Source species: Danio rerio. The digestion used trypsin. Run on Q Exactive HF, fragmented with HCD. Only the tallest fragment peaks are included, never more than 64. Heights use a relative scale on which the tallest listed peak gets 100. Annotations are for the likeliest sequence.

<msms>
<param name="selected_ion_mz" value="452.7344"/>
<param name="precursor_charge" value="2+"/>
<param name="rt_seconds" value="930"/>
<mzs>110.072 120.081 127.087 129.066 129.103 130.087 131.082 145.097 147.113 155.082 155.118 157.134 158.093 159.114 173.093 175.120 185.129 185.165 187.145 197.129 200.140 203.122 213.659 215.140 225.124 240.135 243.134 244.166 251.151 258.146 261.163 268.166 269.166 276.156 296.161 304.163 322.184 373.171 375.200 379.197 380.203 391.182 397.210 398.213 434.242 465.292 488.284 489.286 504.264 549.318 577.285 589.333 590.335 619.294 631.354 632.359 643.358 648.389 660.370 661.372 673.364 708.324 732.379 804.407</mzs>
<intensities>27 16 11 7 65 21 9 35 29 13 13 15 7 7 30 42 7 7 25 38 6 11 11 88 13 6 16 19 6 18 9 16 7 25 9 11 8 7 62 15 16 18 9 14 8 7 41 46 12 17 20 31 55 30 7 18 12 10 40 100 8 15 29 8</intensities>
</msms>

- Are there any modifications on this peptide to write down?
  Modifications to report: none.

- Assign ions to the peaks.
  y1+ at 147.113, y2+ at 276.156, y3+ at 391.182, y4+ at 504.264, y5+ at 619.294, y6+ at 732.379, b2+ at 173.093, y1-H2O+ at 129.103, y1-NH3+ at 130.087, y2-H2O+ at 258.146, y3-H2O+ at 373.171, b2-H2O+ at 155.082, b3-H2O+ at 268.166, a2+ at 145.097

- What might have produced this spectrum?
  ATLDIDEK
Chance of being right: 99%

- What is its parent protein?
  Thyroxine-binding globulin (zgc:174259, A0AB40EBQ7), residues 349 to 356 (not unique: other genes encoding it, 1).

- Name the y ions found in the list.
  y1, y2, y3, y4, y5 and y6.